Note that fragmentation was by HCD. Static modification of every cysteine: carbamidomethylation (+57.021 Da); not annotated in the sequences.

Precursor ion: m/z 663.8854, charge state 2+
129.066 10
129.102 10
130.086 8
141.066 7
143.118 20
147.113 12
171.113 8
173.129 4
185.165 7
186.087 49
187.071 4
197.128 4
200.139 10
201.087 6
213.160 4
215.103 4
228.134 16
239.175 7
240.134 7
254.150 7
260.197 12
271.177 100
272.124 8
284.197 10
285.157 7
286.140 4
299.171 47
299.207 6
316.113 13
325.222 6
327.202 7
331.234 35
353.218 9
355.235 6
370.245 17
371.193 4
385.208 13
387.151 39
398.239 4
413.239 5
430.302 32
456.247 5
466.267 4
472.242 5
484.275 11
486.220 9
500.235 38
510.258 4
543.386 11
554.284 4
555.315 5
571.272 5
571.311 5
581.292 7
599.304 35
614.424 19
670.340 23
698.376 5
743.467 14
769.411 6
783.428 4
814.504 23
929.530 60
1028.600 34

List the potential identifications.
AGGLVDAEALVALK
Confidence in the match: 0.99

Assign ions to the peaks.
147.113 y(1) | 260.197 y(2) | 331.234 y(3) | 430.302 y(4) | 543.386 y(5) | 614.424 y(6) | 743.467 y(7) | 814.504 y(8) | 929.530 y(9) | 1028.600 y(10) | 129.066 b(2) | 186.087 b(3) | 299.171 b(4) | 398.239 b(5) | 129.102 y(1)-18 | 130.086 y(1)-17 | 271.177 a(4) | 370.245 a(5) | 143.118 internal GL-28 | 171.113 internal GL | 185.165 internal LV-28 | 187.071 internal DA | 201.087 internal AE | 213.160 internal LV | 215.103 internal VD | 228.134 internal GGL | 272.124 internal AEA | 284.197 internal ALV | 286.140 internal VDA | 316.113 internal DAE | 327.202 internal GGLV | 355.235 internal ALVA | 385.208 internal GLVD | 387.151 internal DAEA | 413.239 internal EALV

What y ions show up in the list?
y1, y2, y3, y4, y5, y6, y7, y8, y9 and y10.

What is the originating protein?
NADH-ubiquinone oxidoreductase 75 kDa subunit, mitochondrial (NDUFS1, P28331), residues 342 to 355.

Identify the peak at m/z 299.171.
The peak at m/z 299.171 comes from b(4), that is, the first 4 residues (AGGL), charge 1+.

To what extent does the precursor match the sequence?
Using the theoretical m/z of 663.8850, one obtains an error of +0.6 ppm.